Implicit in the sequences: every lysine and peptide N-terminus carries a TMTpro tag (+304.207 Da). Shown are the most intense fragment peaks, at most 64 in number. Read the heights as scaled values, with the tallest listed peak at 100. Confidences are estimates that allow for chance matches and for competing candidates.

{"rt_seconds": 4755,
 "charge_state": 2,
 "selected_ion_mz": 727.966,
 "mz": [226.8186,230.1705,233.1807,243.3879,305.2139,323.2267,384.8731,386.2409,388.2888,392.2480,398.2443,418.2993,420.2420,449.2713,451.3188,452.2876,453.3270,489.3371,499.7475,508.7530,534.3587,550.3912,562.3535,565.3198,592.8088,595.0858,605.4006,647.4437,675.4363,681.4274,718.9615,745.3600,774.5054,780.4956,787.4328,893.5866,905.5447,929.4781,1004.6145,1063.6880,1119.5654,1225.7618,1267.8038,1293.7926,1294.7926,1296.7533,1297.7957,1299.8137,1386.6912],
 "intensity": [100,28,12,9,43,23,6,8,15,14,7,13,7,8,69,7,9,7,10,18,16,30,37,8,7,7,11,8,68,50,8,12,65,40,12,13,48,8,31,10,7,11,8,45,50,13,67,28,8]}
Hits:
1. SGLLVMVK | very strong, 99%
Modifications: only the fixed ones
Molecular formula: C54[13C]14H121N11[15N]4O16S
Share of listed intensity explained: 49%
Bond coverage: 7 of 7
Measured neutral mass: 1453.917 Da
Order not fixed by the main ion series: none
Fragment assignments:
m/z 305.21: whole tag
m/z 392.25: b1
m/z 449.27: b2
m/z 451.32: y1
m/z 534.36: a3
m/z 550.39: y2
m/z 562.35: b3
m/z 647.44: a4
m/z 675.44: b4
m/z 681.43: y3
m/z 718.96: prec-H2O++
m/z 774.51: b5
m/z 780.50: y4
m/z 893.59: y5
m/z 905.54: b6
m/z 1004.61: b7
m/z 1063.69: y7

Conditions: Proteins were cut into peptides with trypsin. The experiment used Orbitrap Fusion Lumos as its mass spectrometer.